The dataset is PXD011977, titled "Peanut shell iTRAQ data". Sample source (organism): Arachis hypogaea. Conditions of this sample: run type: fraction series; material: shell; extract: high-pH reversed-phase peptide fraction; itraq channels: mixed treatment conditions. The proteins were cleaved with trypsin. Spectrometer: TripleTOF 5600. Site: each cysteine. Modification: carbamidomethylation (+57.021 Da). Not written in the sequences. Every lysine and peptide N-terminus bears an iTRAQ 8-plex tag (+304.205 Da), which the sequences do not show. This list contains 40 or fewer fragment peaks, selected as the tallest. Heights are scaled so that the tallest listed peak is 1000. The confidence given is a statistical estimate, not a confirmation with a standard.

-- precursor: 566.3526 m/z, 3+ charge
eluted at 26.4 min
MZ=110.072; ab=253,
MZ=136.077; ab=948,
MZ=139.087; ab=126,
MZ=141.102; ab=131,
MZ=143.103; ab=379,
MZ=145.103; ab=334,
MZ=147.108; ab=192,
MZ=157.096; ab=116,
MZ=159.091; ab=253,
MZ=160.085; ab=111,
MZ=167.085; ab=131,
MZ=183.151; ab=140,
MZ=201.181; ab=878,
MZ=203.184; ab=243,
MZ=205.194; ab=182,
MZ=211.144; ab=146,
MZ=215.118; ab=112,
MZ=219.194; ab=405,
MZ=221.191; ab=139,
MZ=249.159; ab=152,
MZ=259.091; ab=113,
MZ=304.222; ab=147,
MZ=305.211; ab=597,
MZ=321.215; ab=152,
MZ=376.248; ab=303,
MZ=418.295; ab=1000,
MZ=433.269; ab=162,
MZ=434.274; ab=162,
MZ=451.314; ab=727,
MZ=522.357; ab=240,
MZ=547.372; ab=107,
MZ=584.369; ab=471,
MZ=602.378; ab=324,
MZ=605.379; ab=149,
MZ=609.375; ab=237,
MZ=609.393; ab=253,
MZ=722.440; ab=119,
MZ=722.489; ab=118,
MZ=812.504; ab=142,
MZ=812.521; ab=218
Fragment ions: y1 +K at 451.314 | y2 +A at 522.357 | y3 +S at 609.393 | b1 +I at 418.295 | b3 +PS at 602.378 | b5 +PL at 812.521 | y5-H2O 2+ at 434.274 | b3-H2O at 584.369 | Y immonium at 136.077 | tag ion at 305.211
Match: IPSPLYISAK
Conf.: very high, 99%
Modified residues: only the fixed ones | Molecular formula: C66[13C]14H133N17[15N]2O20 | Theoretical neutral mass: 1696.0385 Da | Error: -1.5 ppm | Intensity explained: 44% | Measured neutral mass: 1696.036 Da